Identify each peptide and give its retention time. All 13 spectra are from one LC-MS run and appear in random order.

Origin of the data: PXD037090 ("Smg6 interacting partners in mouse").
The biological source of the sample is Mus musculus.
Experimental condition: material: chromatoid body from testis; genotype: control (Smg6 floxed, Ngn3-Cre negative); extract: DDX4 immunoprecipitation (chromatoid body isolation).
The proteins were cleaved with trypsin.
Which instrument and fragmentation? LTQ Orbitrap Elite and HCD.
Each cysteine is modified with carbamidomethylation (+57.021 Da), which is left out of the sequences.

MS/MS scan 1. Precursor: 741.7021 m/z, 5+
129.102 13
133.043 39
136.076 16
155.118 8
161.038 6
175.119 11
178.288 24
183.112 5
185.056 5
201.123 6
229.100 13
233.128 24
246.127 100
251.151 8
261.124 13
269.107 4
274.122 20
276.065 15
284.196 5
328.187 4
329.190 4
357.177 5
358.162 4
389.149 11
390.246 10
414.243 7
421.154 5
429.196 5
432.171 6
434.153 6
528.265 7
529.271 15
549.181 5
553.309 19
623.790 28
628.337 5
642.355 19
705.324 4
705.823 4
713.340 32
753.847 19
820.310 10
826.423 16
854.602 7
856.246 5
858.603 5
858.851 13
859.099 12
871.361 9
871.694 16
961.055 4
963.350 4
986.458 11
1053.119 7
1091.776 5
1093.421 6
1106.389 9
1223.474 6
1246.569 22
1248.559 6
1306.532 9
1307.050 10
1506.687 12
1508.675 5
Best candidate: CLCDLYMHPYCCCDLHPYPYCLCYSKR
How sure: near certain
Close rivals: none in contention
Peak annotations:
a1 133.043
imm. Y 136.076
y1 175.119
int(PY-CO) 233.128
a2 246.127
int(LH) 251.151
int(PY) 261.124
int(MH) 269.107
b2 274.122
int(CD) 276.065
y5²⁺ 357.177
int(LCD) 389.149
y3 390.246
int(PYC) 421.154
int(YMH) 432.171
b3 434.153
b4 549.181
y4 553.309
y9²⁺ 623.790
y10²⁺ 705.324
y10²⁺ isotope 705.823
y5 713.340
y11²⁺ 753.847
b18³⁺ 820.310
y6 826.423
int(PYCCCD) 856.246
y19³⁺ 871.361
y19³⁺ isotope 871.694
y7 986.458
b8 1093.421
y9 1246.569
y19²⁺ 1306.532
y11 1506.687
Eluted at 23.0 min

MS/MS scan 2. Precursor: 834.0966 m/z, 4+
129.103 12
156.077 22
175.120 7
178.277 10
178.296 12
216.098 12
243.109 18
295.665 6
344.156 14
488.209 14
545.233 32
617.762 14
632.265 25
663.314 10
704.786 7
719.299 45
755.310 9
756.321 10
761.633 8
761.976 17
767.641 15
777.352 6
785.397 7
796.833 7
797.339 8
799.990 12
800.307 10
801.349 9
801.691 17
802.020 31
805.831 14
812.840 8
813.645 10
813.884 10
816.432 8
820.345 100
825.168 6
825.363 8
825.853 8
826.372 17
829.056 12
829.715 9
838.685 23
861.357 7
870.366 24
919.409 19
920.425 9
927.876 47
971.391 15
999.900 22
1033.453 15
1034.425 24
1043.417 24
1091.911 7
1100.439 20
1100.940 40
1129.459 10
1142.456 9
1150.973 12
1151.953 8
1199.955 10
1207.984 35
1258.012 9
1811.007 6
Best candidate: VCDRERSESDSSTTEDSGSNTNVTSSGGSTSH
How sure: near certain
Close rivals: none in contention
Peak annotations:
y1 156.077
y4²⁺ 216.098
y2 243.109
y3 344.156
y5 488.209
y6 545.233
b10²⁺ 617.762
y7 632.265
b12²⁺ 704.786
y8 719.299
b13²⁺ 755.310
b21³⁺ 767.641
b14-H2O²⁺ 796.833
b14-NH3²⁺ 797.339
b14²⁺ 805.831
y9 820.345
b23³⁺ 838.685
b15-H2O²⁺ 861.357
b15²⁺ 870.366
y10 919.409
b16²⁺ 927.876
b17²⁺ 971.391
b18²⁺ 999.900
y11 1033.453
b19-H2O²⁺ 1034.425
b19²⁺ 1043.417
b20-NH3²⁺ 1091.911
b20²⁺ 1100.439
b20²⁺ isotope 1100.940
b21-NH3²⁺ 1142.456
b21²⁺ 1150.973
b22²⁺ 1207.984
Eluted at 8.0 min

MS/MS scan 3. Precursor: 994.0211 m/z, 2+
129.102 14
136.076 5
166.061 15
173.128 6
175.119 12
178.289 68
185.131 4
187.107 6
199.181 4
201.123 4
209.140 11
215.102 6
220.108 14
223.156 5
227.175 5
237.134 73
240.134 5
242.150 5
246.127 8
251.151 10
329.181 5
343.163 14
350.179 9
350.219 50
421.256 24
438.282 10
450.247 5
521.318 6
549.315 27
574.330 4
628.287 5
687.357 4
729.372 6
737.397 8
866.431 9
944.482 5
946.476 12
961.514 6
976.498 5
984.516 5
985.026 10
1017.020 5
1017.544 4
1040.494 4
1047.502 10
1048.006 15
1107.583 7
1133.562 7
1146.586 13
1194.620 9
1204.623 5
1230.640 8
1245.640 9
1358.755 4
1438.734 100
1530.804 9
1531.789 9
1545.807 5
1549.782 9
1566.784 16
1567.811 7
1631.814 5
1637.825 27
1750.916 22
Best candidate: VHLAQPFSLQEYTINAR
How sure: near certain
Close rivals: none in contention
Peak annotations:
imm. Y 136.076
int(SL-CO) 173.128
y1 175.119
int(LA) 185.131
int(SL) 201.123
a2 209.140
int(HL-CO) 223.156
b2 237.134
int(LQ) 242.150
int(HL) 251.151
int(SLQ) 329.181
b3 350.219
b4 421.256
int(HLAQ) 450.247
a5 521.318
b5 549.315
y5 574.330
y6 737.397
y7 866.431
y16²⁺ 944.482
parent-H2O²⁺ 985.026
y9 1107.583
y10 1194.620
y12 1438.734
y13-NH3 1549.782
y13 1566.784
y14 1637.825
y15 1750.916
Probably mixed in: DVQIGDIVTVGECRPLSK (2+), giving b2 215.102, b3 343.163, y8 946.476, y10 1146.586, y12 1358.755, y14 1530.804
Eluted at 23.2 min

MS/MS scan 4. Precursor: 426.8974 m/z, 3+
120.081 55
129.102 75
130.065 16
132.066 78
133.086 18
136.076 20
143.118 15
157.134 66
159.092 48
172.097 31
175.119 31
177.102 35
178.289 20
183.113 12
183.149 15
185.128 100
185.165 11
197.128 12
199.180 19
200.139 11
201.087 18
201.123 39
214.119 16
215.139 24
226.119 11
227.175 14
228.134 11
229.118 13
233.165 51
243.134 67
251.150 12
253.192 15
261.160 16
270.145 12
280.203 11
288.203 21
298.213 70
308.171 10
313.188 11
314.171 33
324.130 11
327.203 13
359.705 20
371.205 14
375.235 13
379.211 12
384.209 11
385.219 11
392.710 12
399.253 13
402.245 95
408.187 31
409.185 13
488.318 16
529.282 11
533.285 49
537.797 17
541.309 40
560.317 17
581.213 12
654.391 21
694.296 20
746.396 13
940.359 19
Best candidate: GFKLNWMNLR
How sure: near certain
Close rivals: none in contention
Peak annotations:
imm. F 120.081
imm. W 159.092
y1 175.119
a2 177.102
y2 288.203
y3-NH3 385.219
y3 402.245
y8-NH3²⁺ 529.282
y4 533.285
y8²⁺ 537.797
b5 560.317
b6 746.396
Eluted at 24.3 min

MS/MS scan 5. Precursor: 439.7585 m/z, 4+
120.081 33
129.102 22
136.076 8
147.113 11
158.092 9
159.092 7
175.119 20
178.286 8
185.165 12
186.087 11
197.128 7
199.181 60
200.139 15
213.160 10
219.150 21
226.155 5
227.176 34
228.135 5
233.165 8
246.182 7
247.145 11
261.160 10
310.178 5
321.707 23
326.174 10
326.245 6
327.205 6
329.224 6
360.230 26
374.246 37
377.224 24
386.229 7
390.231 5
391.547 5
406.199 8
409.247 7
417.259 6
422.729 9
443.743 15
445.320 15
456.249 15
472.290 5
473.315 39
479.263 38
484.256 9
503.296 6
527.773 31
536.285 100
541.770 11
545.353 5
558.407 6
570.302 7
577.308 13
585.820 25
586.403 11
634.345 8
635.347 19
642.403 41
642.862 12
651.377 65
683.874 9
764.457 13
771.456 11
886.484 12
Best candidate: ILFVLVNADEPKNKR
How sure: near certain
Close rivals: none in contention
Peak annotations:
imm. F 120.081
y1-NH3 158.092
y1 175.119
int(VL-CO) 185.165
int(NA) 186.087
a2 199.181
int(VL) 213.160
int(FV-CO) 219.150
int(PK) 226.155
b2 227.176
int(LF-CO) 233.165
int(FV) 247.145
int(LF) 261.160
y5²⁺ 321.707
int(LVN) 327.205
int(LFV) 360.230
b3 374.246
y6-H2O²⁺ 377.224
y6²⁺ 386.229
y3 417.259
y7²⁺ 443.743
a4 445.320
b4 473.315
y8²⁺ 479.263
y9-NH3²⁺ 527.773
y9²⁺ 536.285
y4 545.353
a5 558.407
y10-NH3²⁺ 577.308
y10²⁺ 585.820
b5 586.403
y5 642.403
y6 771.456
y7 886.484
Eluted at 19.0 min

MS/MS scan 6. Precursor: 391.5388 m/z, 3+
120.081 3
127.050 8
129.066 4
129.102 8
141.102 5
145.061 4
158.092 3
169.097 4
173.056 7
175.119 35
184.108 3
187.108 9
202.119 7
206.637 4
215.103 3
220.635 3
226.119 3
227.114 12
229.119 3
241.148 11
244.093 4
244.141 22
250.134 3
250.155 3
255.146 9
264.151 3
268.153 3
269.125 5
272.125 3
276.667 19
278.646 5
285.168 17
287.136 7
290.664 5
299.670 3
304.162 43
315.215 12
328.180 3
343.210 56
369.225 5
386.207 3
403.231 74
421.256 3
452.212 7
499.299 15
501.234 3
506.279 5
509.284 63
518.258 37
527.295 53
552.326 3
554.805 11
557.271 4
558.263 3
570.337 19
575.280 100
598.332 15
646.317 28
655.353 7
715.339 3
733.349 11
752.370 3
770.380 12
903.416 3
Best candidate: SRVPSAGDVER
How sure: near certain
Close rivals: none in contention
Peak annotations:
int(AG) 129.066
int(GD-CO) 145.061
y1-NH3 158.092
int(GD) 173.056
y1 175.119
int(DV-CO) 187.108
y3²⁺ 202.119
int(DV) 215.103
b4²⁺ 220.635
b2-NH3 227.114
int(VE) 229.119
int(AGD) 244.093
b2 244.141
b5-H2O²⁺ 255.146
b5²⁺ 264.151
int(GDV) 272.125
y2-NH3 287.136
b6-H2O²⁺ 290.664
b6²⁺ 299.670
y2 304.162
a3 315.215
b7²⁺ 328.180
b3 343.210
y3-NH3 386.207
y3 403.231
a5 499.299
y4-NH3 501.234
b5-H2O 509.284
y4 518.258
b5 527.295
y5-H2O 557.271
a6 570.337
y5 575.280
b6 598.332
y6 646.317
b7 655.353
y7-H2O 715.339
y7 733.349
b8-H2O 752.370
b8 770.380
Eluted at 9.0 min

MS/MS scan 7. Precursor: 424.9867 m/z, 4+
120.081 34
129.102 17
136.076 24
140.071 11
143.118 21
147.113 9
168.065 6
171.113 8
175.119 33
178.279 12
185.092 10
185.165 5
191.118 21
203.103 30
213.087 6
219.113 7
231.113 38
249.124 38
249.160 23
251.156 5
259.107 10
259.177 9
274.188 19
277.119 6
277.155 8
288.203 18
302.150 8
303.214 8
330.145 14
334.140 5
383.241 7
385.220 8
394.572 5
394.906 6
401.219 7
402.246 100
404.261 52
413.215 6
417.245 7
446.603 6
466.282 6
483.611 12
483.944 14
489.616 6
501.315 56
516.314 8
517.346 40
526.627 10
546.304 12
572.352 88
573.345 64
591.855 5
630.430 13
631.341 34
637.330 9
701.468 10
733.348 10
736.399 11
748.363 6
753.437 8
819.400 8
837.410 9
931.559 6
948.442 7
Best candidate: TEEGVHITEALITKR
How sure: near certain
Close rivals: none in contention
Peak annotations:
y1 175.119
a2 203.103
b2-H2O 213.087
y4²⁺ 259.177
y2 303.214
y10³⁺ 394.572
y10³⁺ isotope 394.906
y3 404.261
y12³⁺ 446.603
y8²⁺ 466.282
y13³⁺ 489.616
y4 517.346
y5 630.430
y6 701.468
b7-H2O 748.363
y8 931.559
Eluted at 16.6 min

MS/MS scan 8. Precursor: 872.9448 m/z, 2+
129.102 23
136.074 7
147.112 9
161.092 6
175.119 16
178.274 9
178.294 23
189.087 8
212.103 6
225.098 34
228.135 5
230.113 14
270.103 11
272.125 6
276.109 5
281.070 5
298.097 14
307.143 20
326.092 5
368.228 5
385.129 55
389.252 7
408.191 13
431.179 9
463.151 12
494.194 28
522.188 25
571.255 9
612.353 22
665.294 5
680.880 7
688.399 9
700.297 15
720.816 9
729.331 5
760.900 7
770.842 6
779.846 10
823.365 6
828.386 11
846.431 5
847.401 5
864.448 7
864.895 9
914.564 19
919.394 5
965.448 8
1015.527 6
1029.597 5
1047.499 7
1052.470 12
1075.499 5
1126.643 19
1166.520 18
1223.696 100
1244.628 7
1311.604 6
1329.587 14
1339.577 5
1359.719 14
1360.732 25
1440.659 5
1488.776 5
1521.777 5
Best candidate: SHCHPPDLLGLETLR
How sure: near certain
Close rivals: none in contention
Peak annotations:
y1 175.119
b2 225.098
int(HC-CO) 270.103
int(HC) 298.097
b3 385.129
y3 389.252
a4 494.194
b4 522.188
y11²⁺ 612.353
y12²⁺ 680.880
y6 688.399
y13²⁺ 760.900
y8 914.564
y9 1029.597
y10 1126.643
y11 1223.696
Eluted at 20.4 min

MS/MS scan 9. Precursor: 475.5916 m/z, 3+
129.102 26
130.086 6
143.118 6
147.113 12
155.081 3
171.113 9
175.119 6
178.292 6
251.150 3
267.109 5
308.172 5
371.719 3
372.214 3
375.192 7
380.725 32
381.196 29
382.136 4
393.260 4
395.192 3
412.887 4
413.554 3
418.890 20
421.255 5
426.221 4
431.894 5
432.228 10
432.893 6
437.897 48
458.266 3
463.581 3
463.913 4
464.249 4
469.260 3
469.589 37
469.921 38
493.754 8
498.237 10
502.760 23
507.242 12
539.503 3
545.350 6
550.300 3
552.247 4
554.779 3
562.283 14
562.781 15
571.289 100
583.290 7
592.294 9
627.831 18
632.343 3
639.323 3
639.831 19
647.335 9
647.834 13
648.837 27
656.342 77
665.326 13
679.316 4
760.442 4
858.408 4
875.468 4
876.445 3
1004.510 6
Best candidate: LGIHEDSQNRKK
How sure: near certain
Close rivals: none in contention
Peak annotations:
y1-H2O 129.102
y1-NH3 130.086
a2 143.118
y1 147.113
b2 171.113
int(IH) 251.150
int(HE) 267.109
int(GIH) 308.172
y6-H2O²⁺ 371.719
y6-NH3²⁺ 372.214
y6²⁺ 380.725
y9³⁺ 381.196
int(HED) 382.136
a4 393.260
y10³⁺ 418.890
b4 421.255
y11³⁺ 437.897
parent-H2O³⁺ 469.589
parent-NH3³⁺ 469.921
y8-H2O²⁺ 493.754
y8²⁺ 502.760
y4 545.350
b5 550.300
y9-H2O²⁺ 562.283
y9-NH3²⁺ 562.781
y9²⁺ 571.289
y10²⁺ 627.831
b11²⁺ 639.831
y11-H2O²⁺ 647.335
y11-NH3²⁺ 647.834
y11²⁺ 656.342
b6 665.326
y6 760.442
y7 875.468
y8 1004.510
Eluted at 7.4 min

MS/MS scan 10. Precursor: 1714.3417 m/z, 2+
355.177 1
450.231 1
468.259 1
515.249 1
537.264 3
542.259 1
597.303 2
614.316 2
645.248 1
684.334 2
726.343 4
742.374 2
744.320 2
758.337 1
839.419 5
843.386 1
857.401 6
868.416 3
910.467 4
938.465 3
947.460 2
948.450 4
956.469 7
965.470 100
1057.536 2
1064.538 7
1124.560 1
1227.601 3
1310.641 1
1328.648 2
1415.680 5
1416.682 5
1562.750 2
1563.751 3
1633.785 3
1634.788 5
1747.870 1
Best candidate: VLSDAQQDVPAWLEEIAFSTYVPPSFSSSTR
How sure: near certain
Close rivals: none in contention
Peak annotations:
int(PAW) 355.177
y4 450.231
int(PAWL) 468.259
y5 537.264
int(PAWLE) 597.303
b6 614.316
y6 684.334
int(PAWLEE) 726.343
b7 742.374
b8 857.401
y8 868.416
y17²⁺ 938.465
y9-H2O 947.460
y9-NH3 948.450
b9 956.469
y9 965.470
y10 1064.538
b11 1124.560
y11 1227.601
b12 1310.641
y12 1328.648
y13 1415.680
y13 isotope 1416.682
y14 1562.750
y14 isotope 1563.751
y15 1633.785
y15 isotope 1634.788
Eluted at 37.5 min

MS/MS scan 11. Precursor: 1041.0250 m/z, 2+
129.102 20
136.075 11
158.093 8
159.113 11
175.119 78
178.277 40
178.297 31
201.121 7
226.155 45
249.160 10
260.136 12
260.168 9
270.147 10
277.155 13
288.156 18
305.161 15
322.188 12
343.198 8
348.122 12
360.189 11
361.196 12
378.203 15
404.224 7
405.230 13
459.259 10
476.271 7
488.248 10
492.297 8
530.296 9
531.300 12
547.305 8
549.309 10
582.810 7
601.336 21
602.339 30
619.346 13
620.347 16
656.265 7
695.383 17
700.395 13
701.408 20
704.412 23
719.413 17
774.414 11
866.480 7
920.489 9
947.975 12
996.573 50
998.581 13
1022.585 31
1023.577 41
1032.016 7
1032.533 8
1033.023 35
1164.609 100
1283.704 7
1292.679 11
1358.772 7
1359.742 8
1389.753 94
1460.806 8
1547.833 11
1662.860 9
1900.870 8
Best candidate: SVTMDSAPKPFTDVSIVMR
How sure: near certain
Close rivals: none in contention
Peak annotations:
y1-NH3 158.093
a2 159.113
y1 175.119
b3-H2O 270.147
b3 288.156
int(TMD) 348.122
y3 405.230
y10²⁺ 582.810
y12²⁺ 695.383
y6 704.412
y14²⁺ 774.414
y8 920.489
y17²⁺ 947.975
parent-H2O²⁺ 1032.016
y10 1164.609
y12 1389.753
y13 1460.806
y14 1547.833
y15 1662.860
Eluted at 23.6 min

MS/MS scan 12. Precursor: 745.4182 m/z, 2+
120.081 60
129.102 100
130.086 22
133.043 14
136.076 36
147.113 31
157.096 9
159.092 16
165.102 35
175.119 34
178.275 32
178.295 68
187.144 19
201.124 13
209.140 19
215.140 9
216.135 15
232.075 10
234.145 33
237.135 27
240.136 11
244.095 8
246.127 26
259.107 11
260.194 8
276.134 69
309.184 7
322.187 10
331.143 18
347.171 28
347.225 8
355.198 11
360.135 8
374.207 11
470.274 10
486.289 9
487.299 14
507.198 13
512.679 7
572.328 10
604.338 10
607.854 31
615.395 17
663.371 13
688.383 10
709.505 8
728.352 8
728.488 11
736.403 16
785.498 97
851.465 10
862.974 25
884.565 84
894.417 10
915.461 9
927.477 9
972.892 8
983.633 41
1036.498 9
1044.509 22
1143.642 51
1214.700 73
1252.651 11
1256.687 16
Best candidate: FQACVVGLKLQAR
How sure: near certain
Close rivals: none in contention
Peak annotations:
imm. F 120.081
int(VG-CO) 129.102
imm. C(cam) 133.043
int(VG) 157.096
y1 175.119
int(AC) 232.075
b2-NH3 259.107
b2 276.134
int(ACV) 331.143
b3 347.171
int(QAC) 360.135
y4-NH3 470.274
y4 487.299
b4 507.198
y11²⁺ 607.854
y5 615.395
y12-NH3²⁺ 663.371
y7 785.498
y8 884.565
y9 983.633
y11 1214.700
Eluted at 19.2 min

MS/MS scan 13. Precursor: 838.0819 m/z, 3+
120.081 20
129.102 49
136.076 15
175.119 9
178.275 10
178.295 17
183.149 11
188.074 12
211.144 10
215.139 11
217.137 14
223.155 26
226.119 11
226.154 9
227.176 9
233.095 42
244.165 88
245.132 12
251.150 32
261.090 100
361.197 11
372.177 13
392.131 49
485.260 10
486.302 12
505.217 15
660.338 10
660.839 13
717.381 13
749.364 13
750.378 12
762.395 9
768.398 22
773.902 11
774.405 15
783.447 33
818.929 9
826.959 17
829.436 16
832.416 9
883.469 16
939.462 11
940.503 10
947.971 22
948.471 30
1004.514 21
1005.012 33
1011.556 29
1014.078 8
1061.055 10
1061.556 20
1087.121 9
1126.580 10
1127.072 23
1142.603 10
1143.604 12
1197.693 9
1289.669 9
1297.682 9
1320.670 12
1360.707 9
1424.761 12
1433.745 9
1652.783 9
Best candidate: MEMLIEELYAFMPAKNNKDPK
How sure: near certain
Close rivals: none in contention
Peak annotations:
imm. F 120.081
y1-H2O 129.102
imm. Y 136.076
int(ML-CO) 217.137
y2-H2O 226.154
int(LI) 227.176
a2 233.095
y2 244.165
int(ML) 245.132
b2 261.090
int(IEE) 372.177
b3 392.131
int(LIEE) 485.260
b4 505.217
y13²⁺ 762.395
y14²⁺ 818.929
y16-NH3²⁺ 939.462
y16²⁺ 947.971
y16²⁺ isotope 948.471
y17²⁺ 1004.514
y17²⁺ isotope 1005.012
y9 1011.556
y18²⁺ 1061.055
y18²⁺ isotope 1061.556
y19²⁺ 1126.580
y19²⁺ isotope 1127.072
y10 1142.603
y10 isotope 1143.604
y11 1289.669
y12 1360.707
Eluted at 32.4 min